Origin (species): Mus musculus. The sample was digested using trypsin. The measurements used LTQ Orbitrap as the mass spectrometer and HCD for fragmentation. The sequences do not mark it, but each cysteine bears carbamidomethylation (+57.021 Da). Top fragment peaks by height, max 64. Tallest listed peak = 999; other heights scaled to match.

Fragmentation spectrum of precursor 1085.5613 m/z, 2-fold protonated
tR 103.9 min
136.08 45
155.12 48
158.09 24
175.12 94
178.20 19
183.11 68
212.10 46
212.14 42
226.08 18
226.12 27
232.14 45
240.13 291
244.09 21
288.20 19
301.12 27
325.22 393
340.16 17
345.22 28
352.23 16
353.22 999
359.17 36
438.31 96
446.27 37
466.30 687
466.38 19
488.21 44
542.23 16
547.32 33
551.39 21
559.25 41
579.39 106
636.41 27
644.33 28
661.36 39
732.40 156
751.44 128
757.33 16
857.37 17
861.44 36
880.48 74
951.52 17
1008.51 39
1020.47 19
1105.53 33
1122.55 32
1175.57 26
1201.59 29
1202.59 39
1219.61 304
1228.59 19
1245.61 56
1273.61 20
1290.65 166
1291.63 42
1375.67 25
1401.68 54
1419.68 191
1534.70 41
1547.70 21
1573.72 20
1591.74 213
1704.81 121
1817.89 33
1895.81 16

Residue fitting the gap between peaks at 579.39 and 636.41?
The difference is 57.02, which corresponds to glycine (G), residue mass 57.02.

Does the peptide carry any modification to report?
Yes. To report: dimethylation on the N-terminus.

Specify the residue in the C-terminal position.
Arginine, i.e. R.

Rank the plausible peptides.
(+28.03)-PGGLLLGDEAPNFEANTTIGR
Certainty: 0.90

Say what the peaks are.
y1 (175.12), y2 (232.14), y3 (345.22), y4 (446.27), y5 (547.32), y6 (661.36), y7 (732.40), y8 (861.44), y9 (1008.51), y10 (1122.55), y11 (1219.61), y12 (1290.65), y13 (1419.68), y14 (1534.70), y15 (1591.74), y16 (1704.81), y17 (1817.89), b2 (183.11), b3 (240.13), b4 (353.22), b5 (466.30), b6 (579.39), b7 (636.41), b8 (751.44), b9 (880.48), b10 (951.52), y1-NH3 (158.09), y6-NH3 (644.33), y10-NH3 (1105.53), y11-H2O (1201.59), y11-NH3 (1202.59), y12-NH3 (1273.61), y13-H2O (1401.68), y15-H2O (1573.72), a2 (155.12), a3 (212.14), a4 (325.22), a5 (438.31), a6 (551.39), internal-PN (212.10), internal-PNF (359.17), internal-PNFE (488.21), internal-PNFEA (559.25)